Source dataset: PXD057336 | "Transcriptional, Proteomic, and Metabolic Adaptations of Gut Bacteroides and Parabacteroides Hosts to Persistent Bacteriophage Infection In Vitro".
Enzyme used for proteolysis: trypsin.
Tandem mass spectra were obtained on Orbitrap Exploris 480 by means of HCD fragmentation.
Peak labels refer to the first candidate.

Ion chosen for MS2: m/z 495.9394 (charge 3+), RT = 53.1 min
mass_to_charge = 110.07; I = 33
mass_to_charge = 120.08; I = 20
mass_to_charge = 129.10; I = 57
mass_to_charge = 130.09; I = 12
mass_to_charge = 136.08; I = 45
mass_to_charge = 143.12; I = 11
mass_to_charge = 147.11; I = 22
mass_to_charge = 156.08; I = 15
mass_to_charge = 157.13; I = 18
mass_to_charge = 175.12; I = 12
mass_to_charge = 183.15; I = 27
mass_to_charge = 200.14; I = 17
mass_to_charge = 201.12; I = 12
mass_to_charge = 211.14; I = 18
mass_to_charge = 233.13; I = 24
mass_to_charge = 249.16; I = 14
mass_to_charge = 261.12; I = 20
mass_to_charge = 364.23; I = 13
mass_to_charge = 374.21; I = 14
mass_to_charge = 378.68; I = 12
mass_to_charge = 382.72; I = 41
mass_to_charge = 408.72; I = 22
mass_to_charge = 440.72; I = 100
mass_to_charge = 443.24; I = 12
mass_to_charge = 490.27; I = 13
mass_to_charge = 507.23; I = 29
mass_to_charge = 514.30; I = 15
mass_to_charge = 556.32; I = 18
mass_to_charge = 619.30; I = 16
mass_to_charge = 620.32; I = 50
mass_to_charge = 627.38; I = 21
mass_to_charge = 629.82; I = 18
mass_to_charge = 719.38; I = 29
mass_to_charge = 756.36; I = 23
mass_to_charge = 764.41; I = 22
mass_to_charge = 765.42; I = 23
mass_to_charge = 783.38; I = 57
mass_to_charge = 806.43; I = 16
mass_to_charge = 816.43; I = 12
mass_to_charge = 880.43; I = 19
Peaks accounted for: 175.12 y1 +R; 490.27 y4 +ESV; 619.30 y5 +E; 756.36 y6 +H; 378.68 y6^2; 629.82 y10^2; 211.14 b2-NH3; 110.07 imm. H; 120.08 imm. F
Top hit: KVFELIHEESVR (good, 90%)
Mods: none | Formula: C67H108N18O20 | Calculated mass: 1484.7987 Da | Precursor mass error: -1.6 ppm | Explained intensity: 17% | Neutral mass: 1484.796 Da | Residues the ladder does not order: K1-V2, F3-I6, E9-V11